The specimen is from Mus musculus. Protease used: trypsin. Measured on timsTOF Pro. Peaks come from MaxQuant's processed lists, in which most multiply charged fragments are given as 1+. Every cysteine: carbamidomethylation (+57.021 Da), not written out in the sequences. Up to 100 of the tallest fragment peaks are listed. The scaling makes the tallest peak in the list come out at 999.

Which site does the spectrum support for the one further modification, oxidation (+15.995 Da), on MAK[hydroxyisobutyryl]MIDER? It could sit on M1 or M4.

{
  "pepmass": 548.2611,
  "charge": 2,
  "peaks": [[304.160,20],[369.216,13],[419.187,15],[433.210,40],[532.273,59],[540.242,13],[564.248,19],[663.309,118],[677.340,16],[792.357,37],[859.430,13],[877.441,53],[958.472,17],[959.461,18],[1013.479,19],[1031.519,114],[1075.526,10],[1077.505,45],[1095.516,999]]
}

The observation of b3 at 433.210, y5 at 663.309 and y6 at 877.441 is consistent with M1 and inconsistent with M4. Site assignment: M1 (M[Oxidation]AK[hydroxyisobutyryl]MIDER).

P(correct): 90%
Ions assigned: {"304.160": "y2", "419.187": "y3", "532.273": "y4", "663.309": "y5", "877.441": "y6", "433.210": "b3", "564.248": "b4", "677.340": "b5", "792.357": "b6", "859.430": "y6-H2O", "1095.516": "prec"}